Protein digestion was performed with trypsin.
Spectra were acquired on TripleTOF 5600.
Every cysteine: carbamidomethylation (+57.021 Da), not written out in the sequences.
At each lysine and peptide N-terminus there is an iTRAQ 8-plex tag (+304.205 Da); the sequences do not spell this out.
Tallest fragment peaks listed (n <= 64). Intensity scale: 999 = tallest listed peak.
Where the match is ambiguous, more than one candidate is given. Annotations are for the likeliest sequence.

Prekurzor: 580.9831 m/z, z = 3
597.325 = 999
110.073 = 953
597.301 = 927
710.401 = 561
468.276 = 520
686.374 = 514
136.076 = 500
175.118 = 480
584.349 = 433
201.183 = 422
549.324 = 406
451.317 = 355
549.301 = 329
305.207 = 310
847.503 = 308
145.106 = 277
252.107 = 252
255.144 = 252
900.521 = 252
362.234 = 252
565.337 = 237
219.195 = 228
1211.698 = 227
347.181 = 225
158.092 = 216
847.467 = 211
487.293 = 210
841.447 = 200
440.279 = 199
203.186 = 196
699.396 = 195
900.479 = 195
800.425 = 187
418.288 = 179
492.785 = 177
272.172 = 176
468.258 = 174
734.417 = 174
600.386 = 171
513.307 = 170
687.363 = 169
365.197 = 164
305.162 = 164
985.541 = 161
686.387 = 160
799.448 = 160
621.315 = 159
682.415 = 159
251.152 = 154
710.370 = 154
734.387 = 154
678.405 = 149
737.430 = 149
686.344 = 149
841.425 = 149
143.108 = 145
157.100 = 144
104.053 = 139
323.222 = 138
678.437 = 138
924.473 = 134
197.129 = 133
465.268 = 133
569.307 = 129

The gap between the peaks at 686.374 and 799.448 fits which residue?
A residue mass of 113.084, that of leucine or isoleucine (L/I), matches the observed gap of 113.074.

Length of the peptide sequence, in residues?
Peptide length = 11 residues.

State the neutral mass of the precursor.
1739.927 Da, the result of (m/z minus 1.00728) times 3.

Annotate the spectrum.
597.325 -> b2 | 110.073 -> immonium H | 710.401 -> b3 | 468.276 -> b1 | 686.374 -> y5 | 136.076 -> immonium Y | 175.118 -> y1 | 549.324 -> y4 | 900.521 -> y7 | 158.092 -> y1-NH3 | 841.447 -> b4 | 440.279 -> a1 | 305.162 -> y2-NH3 | 799.448 -> y6 | 682.415 -> a3 | 710.370 -> b9(2+) | 104.053 -> immonium M | 924.473 -> b5-H2O

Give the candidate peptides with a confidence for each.
YEIMTIHNLFR, high, 99%

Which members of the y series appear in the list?
y1, y4, y5, y6 and y7.

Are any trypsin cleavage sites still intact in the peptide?
No missed cleavages.